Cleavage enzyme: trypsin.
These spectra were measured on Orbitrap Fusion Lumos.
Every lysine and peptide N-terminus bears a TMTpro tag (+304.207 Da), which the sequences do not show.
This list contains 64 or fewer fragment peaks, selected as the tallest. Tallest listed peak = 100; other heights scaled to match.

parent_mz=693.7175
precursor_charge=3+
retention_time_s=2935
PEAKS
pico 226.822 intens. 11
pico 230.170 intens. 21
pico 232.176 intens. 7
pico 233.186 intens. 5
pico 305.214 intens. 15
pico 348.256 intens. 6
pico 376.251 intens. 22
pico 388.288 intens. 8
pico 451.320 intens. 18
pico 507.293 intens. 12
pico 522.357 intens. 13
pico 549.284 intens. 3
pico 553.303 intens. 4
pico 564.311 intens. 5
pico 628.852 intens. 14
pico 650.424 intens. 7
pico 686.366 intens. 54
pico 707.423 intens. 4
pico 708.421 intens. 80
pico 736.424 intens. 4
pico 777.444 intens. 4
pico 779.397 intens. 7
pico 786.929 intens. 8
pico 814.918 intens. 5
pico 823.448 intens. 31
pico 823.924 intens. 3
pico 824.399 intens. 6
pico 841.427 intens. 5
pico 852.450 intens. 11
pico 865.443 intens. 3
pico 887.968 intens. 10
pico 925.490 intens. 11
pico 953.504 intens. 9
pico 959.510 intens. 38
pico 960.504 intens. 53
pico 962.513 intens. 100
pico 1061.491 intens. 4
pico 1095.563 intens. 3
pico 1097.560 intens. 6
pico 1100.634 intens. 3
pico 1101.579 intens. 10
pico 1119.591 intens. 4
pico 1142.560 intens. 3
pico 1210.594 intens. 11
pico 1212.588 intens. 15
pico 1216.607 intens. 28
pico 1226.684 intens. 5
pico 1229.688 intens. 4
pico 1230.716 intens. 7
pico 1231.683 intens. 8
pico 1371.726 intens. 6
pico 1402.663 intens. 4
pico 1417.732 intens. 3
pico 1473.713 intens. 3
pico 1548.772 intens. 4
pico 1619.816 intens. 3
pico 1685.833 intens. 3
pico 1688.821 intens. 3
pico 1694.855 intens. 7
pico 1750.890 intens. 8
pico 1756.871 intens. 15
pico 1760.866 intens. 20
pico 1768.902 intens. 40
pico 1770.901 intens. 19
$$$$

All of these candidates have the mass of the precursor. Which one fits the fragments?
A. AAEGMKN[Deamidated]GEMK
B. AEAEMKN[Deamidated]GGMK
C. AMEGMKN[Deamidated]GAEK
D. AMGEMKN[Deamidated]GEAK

Answer D: AMGEMKN[Deamidated]GEAK. Totals of matched b and y ions: 4 for A, 4 for B, 12 for C and 15 for D.

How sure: high
Annotated peaks: 305.214 -> tag ion | 348.256 -> a1 | 376.251 -> b1 | 451.320 -> y1 | 507.293 -> b2 | 522.357 -> y2 | 564.311 -> b3 | 628.852 -> b6 2+ | 686.366 -> b7 2+ | 708.421 -> y4 | 779.397 -> b9 2+ | 786.929 -> y9 2+ | 814.918 -> b10 2+ | 823.448 -> y5 | 824.399 -> b5 | 852.450 -> y10 2+ | 1371.726 -> b7